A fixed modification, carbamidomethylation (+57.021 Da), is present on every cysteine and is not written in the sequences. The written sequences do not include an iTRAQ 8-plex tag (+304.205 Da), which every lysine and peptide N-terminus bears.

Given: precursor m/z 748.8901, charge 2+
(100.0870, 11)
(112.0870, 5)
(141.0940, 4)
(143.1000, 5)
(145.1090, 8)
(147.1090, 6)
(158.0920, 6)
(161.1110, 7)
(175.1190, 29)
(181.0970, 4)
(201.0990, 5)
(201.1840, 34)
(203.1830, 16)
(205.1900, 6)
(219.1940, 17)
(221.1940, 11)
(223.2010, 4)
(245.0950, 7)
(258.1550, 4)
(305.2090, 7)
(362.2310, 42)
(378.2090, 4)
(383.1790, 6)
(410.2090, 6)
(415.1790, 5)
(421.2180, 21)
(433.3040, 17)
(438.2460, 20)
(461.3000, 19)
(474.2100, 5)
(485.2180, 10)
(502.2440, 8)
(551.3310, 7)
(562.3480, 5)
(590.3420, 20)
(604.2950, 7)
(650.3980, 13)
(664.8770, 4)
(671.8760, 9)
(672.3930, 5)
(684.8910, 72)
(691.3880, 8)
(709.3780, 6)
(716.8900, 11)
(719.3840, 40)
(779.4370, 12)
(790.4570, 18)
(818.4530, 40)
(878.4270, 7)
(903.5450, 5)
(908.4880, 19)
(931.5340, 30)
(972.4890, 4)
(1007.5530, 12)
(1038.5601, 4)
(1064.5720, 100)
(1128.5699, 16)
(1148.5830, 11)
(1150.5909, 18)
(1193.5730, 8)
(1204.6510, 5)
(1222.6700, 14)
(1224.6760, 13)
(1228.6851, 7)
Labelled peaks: 112.0870 [imm. R-NH3], 158.0920 [y1-NH3+], 175.1190 [y1+], 258.1550 [y2-CH4SO+], 305.2090 [cleaved tag], 362.2310 [b1+], 433.3040 [a2+], 461.3000 [b2+], 502.2440 [y4-CH4SO+], 562.3480 [a3+], 590.3420 [b3+], 691.3880 [a4+], 716.8900 [precursor-CH4SO++], 719.3840 [b4+], 790.4570 [a5+], 818.4530 [b5+], 903.5450 [a6+], 931.5340 [b6+]
Rank 1: GVEEVLPM(+15.99)M(+15.99)R - 99%
Formula: C56[13C]7H109N16[15N]O20S2; Theoretical neutral mass: 1495.7681 Da; Precursor mass error: -1.7 ppm; Explained intensity: 34%; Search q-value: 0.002; Protein match: peptidylprolyl isomerase (PTTT1_LOCUS12301, A0A8J9T1S3); Protein positions: 58-67; Organism: Phaeodactylum tricornutum; Order taken from the database: P7-M9

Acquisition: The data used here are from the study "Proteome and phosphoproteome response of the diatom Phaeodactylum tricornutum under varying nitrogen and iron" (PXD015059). The sample analysed here came from Phaeodactylum tricornutum. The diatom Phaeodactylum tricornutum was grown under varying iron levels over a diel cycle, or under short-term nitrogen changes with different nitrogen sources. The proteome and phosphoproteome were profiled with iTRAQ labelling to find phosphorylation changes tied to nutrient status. The protein sample was treated with trypsin for digestion. Spectra from LTQ Orbitrap Velos.